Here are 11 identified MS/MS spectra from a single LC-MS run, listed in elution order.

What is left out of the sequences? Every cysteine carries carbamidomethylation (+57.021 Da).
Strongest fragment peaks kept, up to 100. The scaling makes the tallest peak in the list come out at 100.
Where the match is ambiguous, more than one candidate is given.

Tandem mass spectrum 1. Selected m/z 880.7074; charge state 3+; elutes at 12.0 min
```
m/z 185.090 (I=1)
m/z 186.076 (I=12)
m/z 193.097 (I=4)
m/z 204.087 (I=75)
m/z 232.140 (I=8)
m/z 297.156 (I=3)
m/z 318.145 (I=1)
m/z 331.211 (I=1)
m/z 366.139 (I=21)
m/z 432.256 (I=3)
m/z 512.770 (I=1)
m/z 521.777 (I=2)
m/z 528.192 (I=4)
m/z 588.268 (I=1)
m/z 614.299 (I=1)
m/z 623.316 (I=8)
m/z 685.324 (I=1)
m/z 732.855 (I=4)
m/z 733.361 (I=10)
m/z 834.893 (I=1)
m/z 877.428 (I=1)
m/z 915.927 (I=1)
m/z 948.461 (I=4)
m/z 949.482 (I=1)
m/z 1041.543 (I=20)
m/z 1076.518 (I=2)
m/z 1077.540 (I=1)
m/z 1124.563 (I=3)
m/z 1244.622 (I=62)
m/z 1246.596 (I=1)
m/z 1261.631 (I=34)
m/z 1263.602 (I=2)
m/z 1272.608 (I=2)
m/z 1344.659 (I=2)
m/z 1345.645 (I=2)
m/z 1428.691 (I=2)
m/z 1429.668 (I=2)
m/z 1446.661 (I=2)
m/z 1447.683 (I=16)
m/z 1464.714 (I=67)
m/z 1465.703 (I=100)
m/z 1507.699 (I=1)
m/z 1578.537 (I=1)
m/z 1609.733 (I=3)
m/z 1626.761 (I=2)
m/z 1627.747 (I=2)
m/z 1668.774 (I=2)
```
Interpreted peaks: oxonium HexNAc-H2O = 186.076, a(2) = 193.097, oxonium HexNAc = 204.087, y(2) = 232.140, int PAQ = 297.156, b(3) = 318.145, y(3) = 331.211, oxonium HexHexNAc = 366.139, y(4) = 432.256, oxonium Hex2HexNAc = 528.192, Y1^2+ = 732.855, y(10) = 1041.543, Y0 = 1261.631, Y1 = 1464.714
Leading candidate: GYPAQAN(HexNAc2Hex6)QTVGR
Probability: 90%
Calculated monoisotopic mass: 2639.0968 Da
Measured neutral mass: 2639.100 Da

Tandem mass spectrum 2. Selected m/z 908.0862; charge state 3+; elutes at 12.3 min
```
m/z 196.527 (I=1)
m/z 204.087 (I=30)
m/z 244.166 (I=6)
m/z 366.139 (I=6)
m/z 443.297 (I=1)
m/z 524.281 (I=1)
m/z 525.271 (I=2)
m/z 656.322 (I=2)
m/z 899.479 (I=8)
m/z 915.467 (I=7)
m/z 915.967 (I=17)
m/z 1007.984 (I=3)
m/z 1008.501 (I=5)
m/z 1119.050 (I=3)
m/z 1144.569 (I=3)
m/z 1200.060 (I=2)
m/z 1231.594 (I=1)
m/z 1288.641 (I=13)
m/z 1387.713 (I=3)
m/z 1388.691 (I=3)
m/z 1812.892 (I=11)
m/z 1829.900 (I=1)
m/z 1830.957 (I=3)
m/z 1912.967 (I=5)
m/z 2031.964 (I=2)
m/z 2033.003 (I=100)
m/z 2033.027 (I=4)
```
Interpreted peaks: oxonium HexNAc = 204.087, y(2) = 244.166, oxonium HexHexNAc = 366.139, y(4) = 443.297, b(6)-18 = 524.281, b(6)-17 = 525.271, int PETEAK = 656.322, y(8) = 899.479, Y0^2+ = 915.467, y(11) = 1144.569, y(12) = 1231.594, y(13) = 1288.641, y(14) = 1387.713, Y0 = 1829.900, Y1 = 2033.003
Leading candidate: LGN(HexNAc2Hex3)GTVGSGSTPETEAKPK
Probability: 90%
Calculated monoisotopic mass: 2721.2339 Da
Measured neutral mass: 2721.237 Da

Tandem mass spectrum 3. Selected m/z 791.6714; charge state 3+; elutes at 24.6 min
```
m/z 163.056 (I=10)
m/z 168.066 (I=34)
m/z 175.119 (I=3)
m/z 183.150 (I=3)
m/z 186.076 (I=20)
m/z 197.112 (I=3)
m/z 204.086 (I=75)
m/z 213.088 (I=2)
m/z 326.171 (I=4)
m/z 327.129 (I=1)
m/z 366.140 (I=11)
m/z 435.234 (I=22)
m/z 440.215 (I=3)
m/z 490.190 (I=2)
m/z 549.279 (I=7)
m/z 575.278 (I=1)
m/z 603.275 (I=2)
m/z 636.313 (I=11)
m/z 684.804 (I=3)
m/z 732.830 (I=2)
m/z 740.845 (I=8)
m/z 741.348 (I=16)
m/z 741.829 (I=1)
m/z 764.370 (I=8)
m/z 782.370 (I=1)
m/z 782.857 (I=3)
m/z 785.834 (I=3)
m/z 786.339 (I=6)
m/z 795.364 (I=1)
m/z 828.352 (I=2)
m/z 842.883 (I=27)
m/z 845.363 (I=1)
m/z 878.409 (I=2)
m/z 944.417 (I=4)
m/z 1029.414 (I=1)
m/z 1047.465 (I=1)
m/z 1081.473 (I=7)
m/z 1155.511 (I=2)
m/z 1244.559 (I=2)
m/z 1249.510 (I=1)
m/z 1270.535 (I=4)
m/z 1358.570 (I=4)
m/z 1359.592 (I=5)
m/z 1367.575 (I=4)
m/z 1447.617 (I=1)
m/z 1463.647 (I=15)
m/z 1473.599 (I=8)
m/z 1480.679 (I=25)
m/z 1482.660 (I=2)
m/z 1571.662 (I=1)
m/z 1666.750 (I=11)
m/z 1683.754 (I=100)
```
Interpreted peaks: oxonium HexNAc-2H2O = 168.066, y(1) = 175.119, a(2) = 183.150, oxonium HexNAc-H2O = 186.076, oxonium HexNAc = 204.086, int PD = 213.088, b(3) = 326.171, int PDN = 327.129, oxonium HexHexNAc = 366.140, y(3) = 435.234, b(4) = 440.215, int PDNY = 490.190, y(4) = 549.279, a(5) = 575.278, b(5) = 603.275, y(5) = 636.313, Y0^2+ = 740.845, y(6) = 764.370, b(7)-17 = 828.352, b(7) = 845.363, y(7) = 878.409, b(9)-17 = 1029.414, y(9) = 1155.511, y(10) = 1270.535, y(11) = 1367.575, Y0 = 1480.679, Y1 = 1683.754
Leading candidate: LPDNYN(HexNAc2Hex3)QSNPYR
Probability: 90%
Calculated monoisotopic mass: 2371.9915 Da
Measured neutral mass: 2371.992 Da

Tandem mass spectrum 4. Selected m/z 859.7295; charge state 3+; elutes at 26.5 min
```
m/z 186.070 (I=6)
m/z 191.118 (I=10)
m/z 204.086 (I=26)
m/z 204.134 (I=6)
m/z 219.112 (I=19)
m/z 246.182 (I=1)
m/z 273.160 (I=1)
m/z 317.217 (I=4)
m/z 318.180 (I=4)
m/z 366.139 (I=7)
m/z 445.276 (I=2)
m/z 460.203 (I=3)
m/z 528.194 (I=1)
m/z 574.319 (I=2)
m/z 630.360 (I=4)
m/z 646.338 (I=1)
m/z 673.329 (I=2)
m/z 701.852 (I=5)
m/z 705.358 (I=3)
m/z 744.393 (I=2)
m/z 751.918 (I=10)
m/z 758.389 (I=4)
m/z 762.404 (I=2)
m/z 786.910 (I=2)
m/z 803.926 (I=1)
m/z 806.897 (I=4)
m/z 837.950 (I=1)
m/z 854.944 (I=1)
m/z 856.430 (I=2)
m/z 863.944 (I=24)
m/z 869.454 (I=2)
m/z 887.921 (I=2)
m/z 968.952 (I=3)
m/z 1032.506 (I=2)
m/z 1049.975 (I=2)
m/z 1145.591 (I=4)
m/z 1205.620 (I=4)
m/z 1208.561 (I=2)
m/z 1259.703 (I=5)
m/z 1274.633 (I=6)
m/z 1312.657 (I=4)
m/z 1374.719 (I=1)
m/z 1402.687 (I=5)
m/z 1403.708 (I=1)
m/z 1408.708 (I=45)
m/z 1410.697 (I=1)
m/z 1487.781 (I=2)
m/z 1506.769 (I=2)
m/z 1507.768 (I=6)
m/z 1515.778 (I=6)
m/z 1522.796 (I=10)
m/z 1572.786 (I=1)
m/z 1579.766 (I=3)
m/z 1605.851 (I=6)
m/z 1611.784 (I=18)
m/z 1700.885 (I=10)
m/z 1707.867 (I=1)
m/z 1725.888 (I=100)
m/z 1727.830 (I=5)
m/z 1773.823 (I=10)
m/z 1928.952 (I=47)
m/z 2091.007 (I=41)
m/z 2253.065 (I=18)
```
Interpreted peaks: a(2) = 191.118, oxonium HexNAc = 204.086, b(2) = 219.112, y(2) = 246.182, b(3) = 318.180, oxonium HexHexNAc = 366.139, oxonium Hex2HexNAc = 528.194, y(11) = 1205.620, Y0 = 1522.796, Y1 = 1725.888, Y2 = 1928.952, Y3 = 2091.007, Y4 = 2253.065
Leading candidate: AFVPGAAERN(HexNAc2Hex4)YTVK
Probability: 90%
Calculated monoisotopic mass: 2576.1640 Da
Measured neutral mass: 2576.167 Da

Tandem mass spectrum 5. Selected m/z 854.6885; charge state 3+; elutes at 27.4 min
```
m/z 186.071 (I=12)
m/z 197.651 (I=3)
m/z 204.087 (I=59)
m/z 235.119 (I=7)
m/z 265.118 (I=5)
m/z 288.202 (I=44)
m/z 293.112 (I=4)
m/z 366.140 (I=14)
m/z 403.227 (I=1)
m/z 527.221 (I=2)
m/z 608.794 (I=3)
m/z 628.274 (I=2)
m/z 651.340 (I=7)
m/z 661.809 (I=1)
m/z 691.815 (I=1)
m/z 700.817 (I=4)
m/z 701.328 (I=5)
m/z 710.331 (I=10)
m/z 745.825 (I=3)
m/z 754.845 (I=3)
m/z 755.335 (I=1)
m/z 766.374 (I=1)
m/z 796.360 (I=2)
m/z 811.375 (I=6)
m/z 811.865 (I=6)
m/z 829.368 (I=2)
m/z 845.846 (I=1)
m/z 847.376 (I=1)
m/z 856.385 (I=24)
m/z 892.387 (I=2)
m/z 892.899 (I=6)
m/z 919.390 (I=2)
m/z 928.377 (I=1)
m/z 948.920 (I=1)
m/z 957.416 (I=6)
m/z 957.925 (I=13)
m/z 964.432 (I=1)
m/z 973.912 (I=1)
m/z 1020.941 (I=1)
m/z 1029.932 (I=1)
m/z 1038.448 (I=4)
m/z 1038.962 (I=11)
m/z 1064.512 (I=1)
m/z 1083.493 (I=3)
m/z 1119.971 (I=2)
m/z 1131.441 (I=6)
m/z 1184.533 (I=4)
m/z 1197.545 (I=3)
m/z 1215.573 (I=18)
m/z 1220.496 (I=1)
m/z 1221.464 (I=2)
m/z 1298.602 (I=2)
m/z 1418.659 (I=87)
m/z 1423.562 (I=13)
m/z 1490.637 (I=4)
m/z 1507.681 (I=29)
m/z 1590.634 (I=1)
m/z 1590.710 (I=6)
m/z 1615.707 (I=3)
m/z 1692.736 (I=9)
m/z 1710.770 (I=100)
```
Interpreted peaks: oxonium HexNAc = 204.087, int PH = 235.119, a(2) = 265.118, y(2) = 288.202, b(2) = 293.112, oxonium HexHexNAc = 366.140, y(3) = 403.227, b(4) = 527.221, b(5) = 628.274, y(5) = 651.340, y(6) = 766.374, Y2^2+ = 957.416, Y2^2+ isotope = 957.925, y(8)-17 = 964.432, Y3^2+ = 1038.448, y(10)-18 = 1197.545, y(10) = 1215.573, b(10) = 1220.496, Y0 = 1507.681, Y1 = 1710.770
Leading candidate: YEPHTN(HexNAc2Hex4)DTFDLR
Probability: 90%
Calculated monoisotopic mass: 2561.0440 Da
Measured neutral mass: 2561.044 Da

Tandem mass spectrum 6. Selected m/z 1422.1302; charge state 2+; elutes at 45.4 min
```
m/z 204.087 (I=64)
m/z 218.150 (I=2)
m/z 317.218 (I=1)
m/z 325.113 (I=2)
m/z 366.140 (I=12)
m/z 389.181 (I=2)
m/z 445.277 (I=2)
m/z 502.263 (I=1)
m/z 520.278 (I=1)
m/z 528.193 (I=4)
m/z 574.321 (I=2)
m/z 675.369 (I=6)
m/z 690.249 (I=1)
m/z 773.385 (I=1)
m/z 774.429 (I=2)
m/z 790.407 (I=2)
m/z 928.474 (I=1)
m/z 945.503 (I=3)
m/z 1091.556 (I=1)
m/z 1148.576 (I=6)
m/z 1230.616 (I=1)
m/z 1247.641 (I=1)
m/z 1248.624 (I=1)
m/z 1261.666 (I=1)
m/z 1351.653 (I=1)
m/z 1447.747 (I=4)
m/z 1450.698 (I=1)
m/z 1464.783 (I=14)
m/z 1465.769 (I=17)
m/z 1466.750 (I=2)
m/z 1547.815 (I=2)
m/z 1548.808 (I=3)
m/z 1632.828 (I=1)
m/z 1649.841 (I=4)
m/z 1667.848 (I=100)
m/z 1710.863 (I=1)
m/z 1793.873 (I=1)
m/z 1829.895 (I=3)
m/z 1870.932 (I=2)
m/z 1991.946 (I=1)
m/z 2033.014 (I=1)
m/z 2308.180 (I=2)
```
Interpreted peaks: oxonium HexNAc = 204.087, y(2) = 218.150, y(3) = 317.218, oxonium HexHexNAc = 366.140, b(4)-18 = 389.181, y(4) = 445.277, b(5)-18 = 502.263, b(5) = 520.278, oxonium Hex2HexNAc = 528.193, y(5) = 574.321, y(6) = 675.369, b(8)-17 = 773.385, y(7) = 774.429, b(8) = 790.407, y(9)-17 = 928.474, y(9) = 945.503, b(11) = 1148.576, b(12)-17 = 1230.616, b(12) = 1247.641, Y0 = 1464.783, Y1 = 1667.848, Y2 = 1870.932, Y3 = 2033.014
Leading candidate: SATFLGN(HexNAc2Hex6)VTEQVAK
Probability: 90%
Calculated monoisotopic mass: 2842.2377 Da
Measured neutral mass: 2842.246 Da

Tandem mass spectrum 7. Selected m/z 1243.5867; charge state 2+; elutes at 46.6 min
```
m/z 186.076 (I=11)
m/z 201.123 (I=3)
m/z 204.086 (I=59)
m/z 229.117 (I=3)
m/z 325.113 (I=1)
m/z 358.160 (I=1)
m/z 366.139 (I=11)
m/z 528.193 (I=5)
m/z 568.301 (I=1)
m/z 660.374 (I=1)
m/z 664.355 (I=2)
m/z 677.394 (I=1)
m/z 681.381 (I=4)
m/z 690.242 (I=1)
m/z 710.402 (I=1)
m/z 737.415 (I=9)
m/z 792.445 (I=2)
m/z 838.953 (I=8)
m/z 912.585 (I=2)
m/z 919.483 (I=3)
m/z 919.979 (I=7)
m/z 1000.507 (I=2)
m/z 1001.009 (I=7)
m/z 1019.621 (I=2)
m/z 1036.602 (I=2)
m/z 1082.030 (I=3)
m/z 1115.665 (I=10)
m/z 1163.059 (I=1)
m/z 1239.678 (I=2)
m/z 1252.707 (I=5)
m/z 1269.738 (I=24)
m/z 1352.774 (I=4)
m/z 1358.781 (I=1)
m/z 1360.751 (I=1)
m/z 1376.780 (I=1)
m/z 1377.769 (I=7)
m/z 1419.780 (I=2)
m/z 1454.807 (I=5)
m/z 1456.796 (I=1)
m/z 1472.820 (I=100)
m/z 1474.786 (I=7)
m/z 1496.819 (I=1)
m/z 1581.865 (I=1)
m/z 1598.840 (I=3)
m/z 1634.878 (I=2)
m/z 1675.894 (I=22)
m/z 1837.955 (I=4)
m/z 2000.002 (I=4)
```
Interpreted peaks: oxonium HexNAc-H2O = 186.076, a(2) = 201.123, oxonium HexNAc = 204.086, b(2) = 229.117, b(3) = 358.160, oxonium HexHexNAc = 366.139, oxonium Hex2HexNAc = 528.193, b(5) = 568.301, b(6) = 681.381, b(7)-17 = 792.445, y(8) = 912.585, Y3^2+ = 919.483, Y4^2+ = 1000.507, b(9) = 1036.602, Y0 = 1269.738, Y1 = 1472.820, Y2 = 1675.894, Y3 = 1837.955, Y4 = 2000.002
Leading candidate: DLEPLLKN(HexNAc2Hex5)LSK
Probability: 90%
Calculated monoisotopic mass: 2485.1569 Da
Measured neutral mass: 2485.159 Da

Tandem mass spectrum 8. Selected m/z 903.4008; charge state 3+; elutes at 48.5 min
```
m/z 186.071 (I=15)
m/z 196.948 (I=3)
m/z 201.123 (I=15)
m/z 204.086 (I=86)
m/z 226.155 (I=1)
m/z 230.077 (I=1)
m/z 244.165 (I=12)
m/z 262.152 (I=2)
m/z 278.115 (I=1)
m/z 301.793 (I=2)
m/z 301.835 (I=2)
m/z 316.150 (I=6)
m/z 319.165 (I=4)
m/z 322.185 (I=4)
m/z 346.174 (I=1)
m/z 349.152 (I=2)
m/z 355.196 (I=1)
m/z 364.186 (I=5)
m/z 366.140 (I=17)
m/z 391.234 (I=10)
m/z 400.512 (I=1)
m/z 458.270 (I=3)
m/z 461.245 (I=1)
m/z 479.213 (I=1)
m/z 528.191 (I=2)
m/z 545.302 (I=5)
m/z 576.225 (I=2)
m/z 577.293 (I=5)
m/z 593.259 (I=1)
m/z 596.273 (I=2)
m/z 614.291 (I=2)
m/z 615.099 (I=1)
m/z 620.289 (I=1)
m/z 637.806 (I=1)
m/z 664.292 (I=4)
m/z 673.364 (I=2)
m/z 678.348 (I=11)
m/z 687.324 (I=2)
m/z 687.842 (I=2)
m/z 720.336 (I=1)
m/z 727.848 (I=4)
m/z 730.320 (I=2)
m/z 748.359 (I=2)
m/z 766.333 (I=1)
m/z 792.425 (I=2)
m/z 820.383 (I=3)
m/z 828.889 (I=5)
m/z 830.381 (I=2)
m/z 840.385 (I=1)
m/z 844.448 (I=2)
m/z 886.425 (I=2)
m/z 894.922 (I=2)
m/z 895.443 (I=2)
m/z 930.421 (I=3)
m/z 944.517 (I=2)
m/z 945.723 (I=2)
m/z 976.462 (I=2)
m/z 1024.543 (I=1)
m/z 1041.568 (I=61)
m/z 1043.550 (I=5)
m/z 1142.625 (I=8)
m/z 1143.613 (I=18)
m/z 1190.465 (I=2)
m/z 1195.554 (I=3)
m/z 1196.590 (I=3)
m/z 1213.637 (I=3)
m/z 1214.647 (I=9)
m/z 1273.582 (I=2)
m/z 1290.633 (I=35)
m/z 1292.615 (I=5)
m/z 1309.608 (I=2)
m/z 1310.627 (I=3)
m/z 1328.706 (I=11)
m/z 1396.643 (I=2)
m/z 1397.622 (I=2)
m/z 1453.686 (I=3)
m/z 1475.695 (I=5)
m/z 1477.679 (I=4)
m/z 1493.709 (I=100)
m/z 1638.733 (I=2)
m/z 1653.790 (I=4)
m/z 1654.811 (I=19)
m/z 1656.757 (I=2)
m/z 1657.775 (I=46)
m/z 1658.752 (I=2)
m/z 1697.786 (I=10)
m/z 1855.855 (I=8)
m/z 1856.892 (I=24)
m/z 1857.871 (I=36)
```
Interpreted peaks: b(2) = 201.123, oxonium HexNAc = 204.086, y(2)-18 = 226.155, y(2) = 244.165, b(3)-18 = 346.174, b(3) = 364.186, oxonium HexHexNAc = 366.140, y(3) = 391.234, b(4) = 461.245, oxonium Hex2HexNAc = 528.191, y(5) = 577.293, y(6) = 678.348, Y2^3+ = 687.324, b(9) = 976.462, y(12)-17 = 1273.582, y(12) = 1290.633, y(13) = 1453.686, Y0 = 1653.790, Y1 = 1856.892
Leading candidate: SLYPSNSN(HexNAc2Hex4)ITGEFPK
Probability: 90%
Calculated monoisotopic mass: 2707.1746 Da
Measured neutral mass: 2707.181 Da

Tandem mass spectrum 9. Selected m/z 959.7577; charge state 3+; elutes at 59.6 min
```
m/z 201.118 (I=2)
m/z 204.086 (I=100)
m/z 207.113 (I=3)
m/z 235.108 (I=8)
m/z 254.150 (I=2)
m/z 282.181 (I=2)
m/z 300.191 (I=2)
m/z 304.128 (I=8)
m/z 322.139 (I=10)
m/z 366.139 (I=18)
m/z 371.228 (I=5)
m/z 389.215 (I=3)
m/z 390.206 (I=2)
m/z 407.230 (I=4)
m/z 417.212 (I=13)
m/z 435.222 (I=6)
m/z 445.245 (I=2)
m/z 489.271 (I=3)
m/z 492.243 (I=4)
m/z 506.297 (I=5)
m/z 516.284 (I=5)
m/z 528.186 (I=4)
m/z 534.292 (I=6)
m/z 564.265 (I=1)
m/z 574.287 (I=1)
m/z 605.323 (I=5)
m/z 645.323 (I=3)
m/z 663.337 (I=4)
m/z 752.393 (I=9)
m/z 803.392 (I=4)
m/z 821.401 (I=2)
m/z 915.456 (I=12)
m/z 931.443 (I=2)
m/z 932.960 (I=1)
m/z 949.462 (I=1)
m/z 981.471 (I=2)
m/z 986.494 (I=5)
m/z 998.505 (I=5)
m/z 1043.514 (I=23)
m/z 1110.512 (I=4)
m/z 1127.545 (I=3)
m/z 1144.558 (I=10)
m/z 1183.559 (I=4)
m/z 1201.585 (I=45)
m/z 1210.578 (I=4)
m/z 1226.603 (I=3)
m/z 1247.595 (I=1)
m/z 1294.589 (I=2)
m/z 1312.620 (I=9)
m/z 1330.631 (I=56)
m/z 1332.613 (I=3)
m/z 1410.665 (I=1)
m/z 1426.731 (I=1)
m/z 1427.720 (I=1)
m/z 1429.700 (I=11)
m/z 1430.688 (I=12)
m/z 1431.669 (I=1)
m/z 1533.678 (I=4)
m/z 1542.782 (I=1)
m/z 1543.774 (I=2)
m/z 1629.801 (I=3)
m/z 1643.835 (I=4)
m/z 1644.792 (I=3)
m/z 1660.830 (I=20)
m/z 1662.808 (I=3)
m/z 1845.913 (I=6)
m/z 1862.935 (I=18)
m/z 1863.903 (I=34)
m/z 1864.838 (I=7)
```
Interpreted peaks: oxonium HexNAc = 204.086, a(2) = 207.113, b(2) = 235.108, int SLV-18 = 282.181, int SLV = 300.191, b(3)-18 = 304.128, b(3) = 322.139, oxonium HexHexNAc = 366.139, int ASLV = 371.228, a(4) = 407.230, b(4)-18 = 417.212, b(4) = 435.222, a(5) = 506.297, b(5)-18 = 516.284, oxonium Hex2HexNAc = 528.186, b(5) = 534.292, b(6)-18 = 645.323, b(6) = 663.337, b(8)-18 = 803.392, b(8) = 821.401, b(10)-18 = 931.443, b(10) = 949.462, y(9)-17 = 981.471, y(9) = 998.505, y(10)-17 = 1110.512, y(10) = 1127.545, y(13) = 1426.731, Y0 = 1660.830, Y1 = 1863.903
Leading candidate: YASLVEGTGAYFLN(HexNAc2Hex5)R
Probability: 90%
Calculated monoisotopic mass: 2876.2485 Da
Measured neutral mass: 2876.251 Da

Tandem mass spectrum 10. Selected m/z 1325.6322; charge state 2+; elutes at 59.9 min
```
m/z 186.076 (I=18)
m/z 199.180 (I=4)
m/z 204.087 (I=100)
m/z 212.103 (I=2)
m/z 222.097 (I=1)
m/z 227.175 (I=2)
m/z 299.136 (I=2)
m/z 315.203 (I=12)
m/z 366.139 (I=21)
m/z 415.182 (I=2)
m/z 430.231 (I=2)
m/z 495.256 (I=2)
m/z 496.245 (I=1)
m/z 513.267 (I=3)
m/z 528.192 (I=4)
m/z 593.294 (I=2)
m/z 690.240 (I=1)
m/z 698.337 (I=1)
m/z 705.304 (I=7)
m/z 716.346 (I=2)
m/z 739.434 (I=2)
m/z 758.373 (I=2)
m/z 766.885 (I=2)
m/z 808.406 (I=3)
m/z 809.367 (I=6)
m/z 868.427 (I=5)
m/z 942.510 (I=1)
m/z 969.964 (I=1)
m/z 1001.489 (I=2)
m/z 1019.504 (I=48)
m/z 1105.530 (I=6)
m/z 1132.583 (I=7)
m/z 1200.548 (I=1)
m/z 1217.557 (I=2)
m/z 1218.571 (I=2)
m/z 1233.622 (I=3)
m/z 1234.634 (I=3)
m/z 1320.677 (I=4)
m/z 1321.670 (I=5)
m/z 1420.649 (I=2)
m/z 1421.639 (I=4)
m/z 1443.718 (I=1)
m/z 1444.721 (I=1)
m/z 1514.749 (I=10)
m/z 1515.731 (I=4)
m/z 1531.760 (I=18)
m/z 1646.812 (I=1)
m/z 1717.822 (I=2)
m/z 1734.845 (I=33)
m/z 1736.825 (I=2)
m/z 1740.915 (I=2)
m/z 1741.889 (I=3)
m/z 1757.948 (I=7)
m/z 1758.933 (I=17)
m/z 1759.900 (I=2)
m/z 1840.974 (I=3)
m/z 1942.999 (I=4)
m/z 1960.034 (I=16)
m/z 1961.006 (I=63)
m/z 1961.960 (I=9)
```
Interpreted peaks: oxonium HexNAc-H2O = 186.076, a(2) = 199.180, oxonium HexNAc = 204.087, int PN = 212.103, b(2) = 227.175, int PNS = 299.136, y(3) = 315.203, oxonium HexHexNAc = 366.139, y(4) = 430.231, int PNSTL = 513.267, oxonium Hex2HexNAc = 528.192, y(5) = 593.294, y(6)-17 = 705.304, b(7) = 739.434, y(7) = 809.367, y(9)-18 = 1001.489, y(9) = 1019.504, y(10) = 1132.583, y(11) = 1233.622, y(11) isotope = 1234.634, y(12) = 1320.677, y(12) isotope = 1321.670, b(13) = 1443.718, b(13) isotope = 1444.721, y(14)-17 = 1514.749, y(14) = 1531.760, Y0 = 1757.948, Y1 = 1961.006
Leading candidate: ILPN(HexNAc2Hex3)STLPLSEYDPAK
Probability: 90%
Calculated monoisotopic mass: 2649.2419 Da
Measured neutral mass: 2649.250 Da

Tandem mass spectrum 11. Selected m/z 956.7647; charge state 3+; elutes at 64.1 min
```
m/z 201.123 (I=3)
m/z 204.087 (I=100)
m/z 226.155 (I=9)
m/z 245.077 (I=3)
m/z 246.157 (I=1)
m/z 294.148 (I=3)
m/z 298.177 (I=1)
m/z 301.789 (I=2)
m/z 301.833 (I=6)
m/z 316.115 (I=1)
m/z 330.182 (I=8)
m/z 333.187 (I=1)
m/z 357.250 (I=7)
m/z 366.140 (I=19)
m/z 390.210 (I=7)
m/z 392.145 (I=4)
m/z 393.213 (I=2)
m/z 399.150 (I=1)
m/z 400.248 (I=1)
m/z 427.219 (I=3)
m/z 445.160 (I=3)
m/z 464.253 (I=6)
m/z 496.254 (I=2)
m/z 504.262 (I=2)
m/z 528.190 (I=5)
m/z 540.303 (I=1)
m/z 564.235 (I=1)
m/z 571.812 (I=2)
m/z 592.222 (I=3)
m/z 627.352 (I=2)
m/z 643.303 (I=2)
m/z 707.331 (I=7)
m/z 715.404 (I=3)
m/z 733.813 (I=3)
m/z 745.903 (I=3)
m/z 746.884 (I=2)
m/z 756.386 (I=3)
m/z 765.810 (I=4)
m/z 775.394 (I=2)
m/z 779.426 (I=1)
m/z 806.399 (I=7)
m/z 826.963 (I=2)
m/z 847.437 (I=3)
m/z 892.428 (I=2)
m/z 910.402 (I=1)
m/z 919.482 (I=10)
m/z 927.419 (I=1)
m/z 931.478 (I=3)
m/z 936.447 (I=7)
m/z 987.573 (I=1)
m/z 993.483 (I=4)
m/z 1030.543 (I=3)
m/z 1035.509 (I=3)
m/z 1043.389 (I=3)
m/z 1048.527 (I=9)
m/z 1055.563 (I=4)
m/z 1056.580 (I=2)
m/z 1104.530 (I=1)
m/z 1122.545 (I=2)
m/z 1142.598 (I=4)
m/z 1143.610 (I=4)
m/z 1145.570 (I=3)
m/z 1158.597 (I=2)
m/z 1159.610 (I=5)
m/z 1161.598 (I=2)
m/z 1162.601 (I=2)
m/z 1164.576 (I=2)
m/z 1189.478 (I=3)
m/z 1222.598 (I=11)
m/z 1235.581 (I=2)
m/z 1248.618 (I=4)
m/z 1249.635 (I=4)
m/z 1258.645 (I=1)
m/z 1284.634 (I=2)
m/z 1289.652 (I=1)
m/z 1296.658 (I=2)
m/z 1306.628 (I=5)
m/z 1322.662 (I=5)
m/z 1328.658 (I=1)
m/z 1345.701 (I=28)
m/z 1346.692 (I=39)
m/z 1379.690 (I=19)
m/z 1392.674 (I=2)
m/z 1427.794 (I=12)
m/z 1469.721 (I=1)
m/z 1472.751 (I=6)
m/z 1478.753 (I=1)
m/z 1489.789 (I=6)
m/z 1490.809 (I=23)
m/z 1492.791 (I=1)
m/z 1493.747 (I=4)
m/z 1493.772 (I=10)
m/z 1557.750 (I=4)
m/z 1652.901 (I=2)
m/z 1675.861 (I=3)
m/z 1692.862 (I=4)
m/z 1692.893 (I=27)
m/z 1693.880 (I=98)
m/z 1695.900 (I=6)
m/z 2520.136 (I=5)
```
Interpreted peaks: b(2) = 201.123, oxonium HexNAc = 204.087, y(2) = 246.157, int PSL = 298.177, b(3)-18 = 330.182, y(3) = 333.187, oxonium HexHexNAc = 366.140, y(4) = 390.210, int PSLE = 427.219, oxonium Hex2HexNAc = 528.190, int PSLEI = 540.303, y(11)^2+ = 571.812, b(6)-18 = 627.352, b(7)-18 = 756.386, Y0 = 1489.789, Y1 = 1692.893
Leading candidate: ISFPSLEIVN(HexNAc2Hex6)GSAR
Probability: 90%
Calculated monoisotopic mass: 2867.2693 Da
Measured neutral mass: 2867.272 Da

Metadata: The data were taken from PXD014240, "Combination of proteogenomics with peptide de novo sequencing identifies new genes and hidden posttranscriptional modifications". Taxon: Sordaria macrospora. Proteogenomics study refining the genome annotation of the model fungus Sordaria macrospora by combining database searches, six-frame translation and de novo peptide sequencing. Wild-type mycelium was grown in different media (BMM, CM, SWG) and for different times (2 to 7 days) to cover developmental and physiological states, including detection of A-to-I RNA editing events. The sample: strain: R19027 (wild type); genotype: wild type; genome: PRJNA391581; material: mycelium; time: 7 days; medium: BMM liquid medium; method: trypsin digestion, pH 8. Protease for the digest: trypsin.